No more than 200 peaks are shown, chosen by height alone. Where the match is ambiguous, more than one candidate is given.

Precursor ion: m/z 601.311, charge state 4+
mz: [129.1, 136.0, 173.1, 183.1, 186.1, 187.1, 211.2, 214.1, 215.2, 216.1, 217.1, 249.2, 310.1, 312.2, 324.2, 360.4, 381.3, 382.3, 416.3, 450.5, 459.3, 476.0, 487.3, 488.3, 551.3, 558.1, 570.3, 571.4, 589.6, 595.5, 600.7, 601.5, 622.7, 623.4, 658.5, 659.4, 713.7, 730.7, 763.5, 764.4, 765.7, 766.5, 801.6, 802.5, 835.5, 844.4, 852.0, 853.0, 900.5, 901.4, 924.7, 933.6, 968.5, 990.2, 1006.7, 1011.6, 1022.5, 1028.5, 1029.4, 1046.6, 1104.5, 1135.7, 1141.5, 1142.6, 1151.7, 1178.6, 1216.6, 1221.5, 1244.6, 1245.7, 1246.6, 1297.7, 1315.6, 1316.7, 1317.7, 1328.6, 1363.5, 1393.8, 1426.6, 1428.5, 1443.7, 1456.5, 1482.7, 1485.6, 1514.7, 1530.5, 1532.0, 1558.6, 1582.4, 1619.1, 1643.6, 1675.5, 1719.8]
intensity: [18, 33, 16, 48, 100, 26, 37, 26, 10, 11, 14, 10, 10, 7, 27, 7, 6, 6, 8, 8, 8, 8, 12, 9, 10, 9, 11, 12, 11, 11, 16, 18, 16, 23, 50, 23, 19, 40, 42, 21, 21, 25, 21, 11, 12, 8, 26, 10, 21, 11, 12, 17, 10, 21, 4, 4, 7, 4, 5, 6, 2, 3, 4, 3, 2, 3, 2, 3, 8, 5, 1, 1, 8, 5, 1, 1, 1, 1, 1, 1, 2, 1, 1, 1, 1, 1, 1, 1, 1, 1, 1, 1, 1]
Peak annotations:
a2+: 186.1
y12++: 658.5
y7+: 763.5
y20+++: 730.7
immonium Y: 136.0
y16++: 852.0
b2+: 214.1
y18++: 990.2
y15++ or b7+: 801.6
y7+ M+1: 764.4
y8+: 900.5
y14++: 765.7
y1-H2O+: 129.1
y17++: 933.6
y17-H2O++: 924.7
y8+ M+1: 901.4
y5+: 551.3
y2+: 310.1
y11+: 1244.6
y12+: 1315.6
y3+: 381.3
y19++: 1046.6
y11+ M+1: 1245.7
y12+ M+1: 1316.7
y9+: 1028.5
y21-H2O++: 1135.7
y13+: 1443.7
Sequences that fit:
1. NVPILYTASQACLQHPDVAAYK (confidence 0.99)
PTMs: none; Elemental formula: C108H168N28O32S; Bond coverage: 15 of 21; Species: Mus musculus; Observed mass: 2401.215 Da

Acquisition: Biological source: Mus musculus. Sample conditions: strain: TX1072 female embryonic stem cell line or derived clone; material: embryonic stem cell nuclear extract; extract: anti-FLAG immunoprecipitation, on-bead digest. Protease used: trypsin. Mass spectrometer Orbitrap Fusion, fragmentation HCD. Fragment masses are of low resolution, good to about 0.5 m/z.